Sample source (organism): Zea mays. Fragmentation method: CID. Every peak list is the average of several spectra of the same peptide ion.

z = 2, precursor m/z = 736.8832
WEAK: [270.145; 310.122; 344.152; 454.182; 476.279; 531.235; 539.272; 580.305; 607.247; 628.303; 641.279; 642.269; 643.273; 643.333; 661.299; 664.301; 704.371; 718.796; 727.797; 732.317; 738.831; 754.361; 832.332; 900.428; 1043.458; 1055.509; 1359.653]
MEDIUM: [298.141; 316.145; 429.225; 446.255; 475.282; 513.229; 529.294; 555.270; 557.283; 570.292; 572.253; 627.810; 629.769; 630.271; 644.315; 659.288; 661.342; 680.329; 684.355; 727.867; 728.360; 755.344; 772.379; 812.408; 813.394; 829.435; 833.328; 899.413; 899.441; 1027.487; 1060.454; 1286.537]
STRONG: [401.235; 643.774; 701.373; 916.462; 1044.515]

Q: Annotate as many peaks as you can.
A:
mz,ion
475.282,y4+
701.373,y6+ +PE
829.435,y7+ +Q
916.462,y8+ +S
1044.515,y9+ +Q
1359.653,y12+ +SDI
680.329,y12++
316.145,b3+ +LSD
429.225,b4+ +I
557.283,b5+ +Q
644.315,b6+ +S
772.379,b7+ +Q
684.355,y6-NH3+
812.408,y7-NH3+
899.441,y8-NH3+
1027.487,y9-NH3+
570.292,y10-H2O++
627.810,y11-H2O++
628.303,y11-NH3++
298.141,b3-H2O+
539.272,b5-H2O+
754.361,b7-H2O+
755.344,b7-NH3+
401.235,a4+
529.294,a5+
727.867,prec-H2O++
728.360,prec-NH3++
344.152,int QSQ
555.270,int PESQL
476.279,y4+ iso1

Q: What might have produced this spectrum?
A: LSDIQSQPESQLK
Confidence in the match: 99%

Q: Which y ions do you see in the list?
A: y4, y6, y7, y8, y9 and y12.

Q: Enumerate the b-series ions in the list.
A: b3, b4, b5, b6 and b7.